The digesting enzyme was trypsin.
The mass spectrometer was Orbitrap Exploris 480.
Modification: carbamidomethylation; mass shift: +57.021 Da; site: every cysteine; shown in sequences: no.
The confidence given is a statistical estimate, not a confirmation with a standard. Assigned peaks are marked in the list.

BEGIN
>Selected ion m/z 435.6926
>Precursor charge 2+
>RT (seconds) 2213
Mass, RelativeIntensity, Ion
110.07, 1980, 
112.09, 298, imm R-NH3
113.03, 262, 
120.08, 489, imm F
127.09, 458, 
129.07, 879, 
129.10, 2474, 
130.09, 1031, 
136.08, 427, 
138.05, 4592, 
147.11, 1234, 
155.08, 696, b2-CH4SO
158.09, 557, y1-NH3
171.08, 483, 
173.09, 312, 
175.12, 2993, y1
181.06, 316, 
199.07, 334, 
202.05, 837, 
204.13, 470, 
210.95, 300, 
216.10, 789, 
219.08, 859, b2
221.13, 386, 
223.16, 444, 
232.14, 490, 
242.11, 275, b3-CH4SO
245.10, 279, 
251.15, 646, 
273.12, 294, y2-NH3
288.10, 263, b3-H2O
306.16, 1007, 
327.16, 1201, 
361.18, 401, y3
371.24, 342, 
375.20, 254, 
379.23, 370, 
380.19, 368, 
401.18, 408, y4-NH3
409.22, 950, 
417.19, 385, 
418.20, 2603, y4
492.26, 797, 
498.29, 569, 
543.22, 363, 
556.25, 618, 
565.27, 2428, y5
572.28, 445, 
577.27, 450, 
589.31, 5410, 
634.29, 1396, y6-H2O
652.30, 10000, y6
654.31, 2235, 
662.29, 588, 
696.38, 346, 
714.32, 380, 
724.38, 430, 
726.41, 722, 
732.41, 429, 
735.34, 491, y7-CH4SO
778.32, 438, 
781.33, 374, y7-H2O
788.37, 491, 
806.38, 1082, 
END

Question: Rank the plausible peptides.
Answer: AM(ox)SFGADR
Confidence: secure
Other candidates: none

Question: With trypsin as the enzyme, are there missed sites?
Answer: Zero.